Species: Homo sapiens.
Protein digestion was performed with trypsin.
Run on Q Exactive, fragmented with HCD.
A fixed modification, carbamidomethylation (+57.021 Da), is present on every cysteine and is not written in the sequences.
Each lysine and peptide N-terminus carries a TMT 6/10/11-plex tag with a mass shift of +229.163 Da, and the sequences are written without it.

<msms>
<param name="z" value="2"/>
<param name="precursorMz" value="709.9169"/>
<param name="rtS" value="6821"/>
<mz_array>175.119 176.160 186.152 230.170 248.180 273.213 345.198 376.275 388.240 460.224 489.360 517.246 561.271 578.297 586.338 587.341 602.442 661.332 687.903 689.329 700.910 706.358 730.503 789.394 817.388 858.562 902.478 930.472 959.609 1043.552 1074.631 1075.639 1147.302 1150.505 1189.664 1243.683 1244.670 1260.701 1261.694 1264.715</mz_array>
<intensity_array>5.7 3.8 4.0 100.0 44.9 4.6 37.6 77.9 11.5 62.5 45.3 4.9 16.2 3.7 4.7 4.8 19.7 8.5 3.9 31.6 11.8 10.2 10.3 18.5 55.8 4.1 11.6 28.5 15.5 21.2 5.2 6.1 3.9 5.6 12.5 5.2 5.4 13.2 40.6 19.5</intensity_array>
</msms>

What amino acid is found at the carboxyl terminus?
K, that is, lysine.

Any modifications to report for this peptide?
No, none to report.

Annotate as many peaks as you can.
whole tag (230.170), y1 (376.275), b2 (460.224), b5 (817.388), y2 (489.360), b1 (345.198), b4 (689.329), b6 (930.472), b7 (1043.552), y3 (602.442), a5 (789.394), b3 (561.271), y6 (959.609), prec-H2O^2 (700.910), a6 (902.478), y4 (730.503), a4 (661.332), y7 M+1 (1075.639), y7 (1074.631), y5 (858.562)

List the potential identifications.
1. DDTQQILK, 0.99

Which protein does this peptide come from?
N-myc-interactor (NMI, Q13287), residues 6 to 13.

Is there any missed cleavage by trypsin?
It has none.

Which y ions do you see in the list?
y1, y2, y3, y4, y5, y6 and y7.

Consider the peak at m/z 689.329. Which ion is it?
The ion observed at m/z 689.329 is b4. It represents the first 4 residues (DDTQ), charge 1+.